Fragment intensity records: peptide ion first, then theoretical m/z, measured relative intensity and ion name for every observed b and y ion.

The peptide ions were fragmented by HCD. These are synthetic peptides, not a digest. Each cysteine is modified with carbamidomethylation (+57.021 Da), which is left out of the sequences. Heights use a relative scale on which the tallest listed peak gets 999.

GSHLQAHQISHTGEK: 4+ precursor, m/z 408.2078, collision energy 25
145.061 200 b2
147.113 388 y1
282.120 366 b3
329.661 184 y6++
333.177 340 y3
366.183 316 b7++
395.204 366 b4
399.535 302 b11+++
433.218 288 b12+++
434.225 866 y4
450.233 999 y8++
450.237 999 y12+++
495.239 691 b14+++
495.923 700 y13+++
518.762 317 y9++
530.270 268 b10++
594.299 265 b6
658.315 275 y6

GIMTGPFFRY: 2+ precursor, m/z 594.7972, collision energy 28
171.113 209 b2
182.081 37 y1
302.153 141 b3
338.182 61 y2
365.190 113 y5++
393.700 93 y6++
403.201 126 b4
444.224 66 y7++
460.222 42 b5
485.251 71 y3
504.260 10 b9++
509.744 180 y8++
557.275 16 b6
632.319 44 y4
729.372 594 y5
786.393 954 y6
887.441 999 y7
1007.513 14 b9
1018.482 542 y8

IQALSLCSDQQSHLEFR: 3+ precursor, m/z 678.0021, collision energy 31
175.119 202 y1
226.119 58 y3++
242.150 999 b2
313.187 723 b3
322.187 461 y2
351.190 24 y5++
426.271 23 b4
451.230 336 y3
513.303 28 b5
522.765 64 y8++
564.314 302 y4
580.278 71 y9++
623.794 263 y10++
701.373 237 y5
703.810 668 y11++
760.352 360 y12++
788.405 408 y6
803.868 651 y13++
860.410 296 y14++
895.928 450 y15++
916.464 225 y7
1044.522 228 y8
1159.549 214 y9
1246.581 370 y10
1406.612 292 y11
1519.696 43 y12